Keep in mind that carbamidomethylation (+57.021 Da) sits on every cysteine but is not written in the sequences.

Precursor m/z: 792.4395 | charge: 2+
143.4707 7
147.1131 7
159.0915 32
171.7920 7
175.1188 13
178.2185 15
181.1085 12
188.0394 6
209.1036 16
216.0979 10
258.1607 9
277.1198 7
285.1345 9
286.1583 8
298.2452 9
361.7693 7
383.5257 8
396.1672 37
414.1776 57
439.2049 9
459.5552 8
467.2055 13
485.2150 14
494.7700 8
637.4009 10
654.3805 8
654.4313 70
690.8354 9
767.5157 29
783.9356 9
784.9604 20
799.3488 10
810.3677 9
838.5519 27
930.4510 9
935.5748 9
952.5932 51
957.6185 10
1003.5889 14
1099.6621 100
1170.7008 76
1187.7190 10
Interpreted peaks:
mz,ion
175.1188,y1 +R
654.4313,y6
767.5157,y7 +I
838.5519,y8 +A
952.5932,y9 +N
1099.6621,y10 +F
1170.7008,y11 +A
654.3805,y12++ +H
277.1198,b2 +EF
414.1776,b3 +H
485.2150,b4 +A
930.4510,b8
637.4009,y6-NH3
935.5748,y9-NH3
396.1672,b3-H2O
467.2055,b4-H2O
799.3488,b7-H2O
181.1085,internal HA-CO
209.1036,internal HA
285.1345,internal FH
Top hit: EFHAFNAIPVLGLR
Match confidence: firm
PTMs: none | Calculated monoisotopic mass: 1582.8620 Da | Mass error: +1.5 ppm | Bonds covered: 8 of 13 | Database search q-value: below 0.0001 | Measured neutral mass: 1582.864 Da | Order not shown by the fragments: E1-F2, P9-L13

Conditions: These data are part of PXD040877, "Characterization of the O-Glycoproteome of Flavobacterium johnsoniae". In terms of species, the sample is from Flavobacterium johnsoniae UW101. Sample details: strain: UW101; extract: SDS-PAGE gel bands, trypsin digest. Digested with trypsin. Source instrument: Orbitrap Fusion Lumos.